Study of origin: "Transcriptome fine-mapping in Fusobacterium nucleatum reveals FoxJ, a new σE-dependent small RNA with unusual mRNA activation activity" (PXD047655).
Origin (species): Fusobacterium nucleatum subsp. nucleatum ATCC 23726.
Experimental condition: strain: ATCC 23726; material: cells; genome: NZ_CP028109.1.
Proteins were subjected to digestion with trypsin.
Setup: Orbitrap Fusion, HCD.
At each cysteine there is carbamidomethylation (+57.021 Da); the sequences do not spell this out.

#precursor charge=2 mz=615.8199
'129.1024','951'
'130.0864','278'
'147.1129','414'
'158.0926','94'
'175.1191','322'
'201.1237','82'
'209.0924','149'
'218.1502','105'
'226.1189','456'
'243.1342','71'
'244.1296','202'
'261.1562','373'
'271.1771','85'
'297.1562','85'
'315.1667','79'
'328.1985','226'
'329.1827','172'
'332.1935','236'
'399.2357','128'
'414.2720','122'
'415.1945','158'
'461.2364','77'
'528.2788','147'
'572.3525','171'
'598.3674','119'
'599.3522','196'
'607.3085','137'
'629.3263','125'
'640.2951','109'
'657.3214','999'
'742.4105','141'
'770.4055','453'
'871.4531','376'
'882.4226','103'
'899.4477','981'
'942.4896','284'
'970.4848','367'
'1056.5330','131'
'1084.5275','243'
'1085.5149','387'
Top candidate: REEIEIEANK
Estimated probability: 99%
Mods: none
Theoretical neutral mass: 1229.6252 Da
Error: +0.1 ppm
Matched intensity: 72%
Backbone bonds with an ion: 7 of 9
Protein: Riboflavin biosynthesis protein RibBA (ribA, D5RAX5)
Species: Fusobacterium nucleatum
Residues whose order the peaks leave open: R1-E3
Assigned peaks:
* 657.3214 = b5
* 899.4477 = b7
* 129.1024 = y1-18
* 770.4055 = b6
* 147.1129 = y1
* 871.4531 = a7
* 261.1562 = y2
* 970.4848 = b8
* 942.4896 = a8
* 130.0864 = y1-17
* 1084.5275 = b9
* 332.1935 = y3
* 244.1296 = y2-17
* 415.1945 = b3
* 528.2788 = b4
* 742.4105 = a6
* 607.3085 = p-17(2+)
* 1056.5330 = a9
* 629.3263 = a5
* 640.2951 = b5-17
* 882.4226 = b7-17
* 315.1667 = y3-17
* 461.2364 = y4
* 243.1342 = internal EI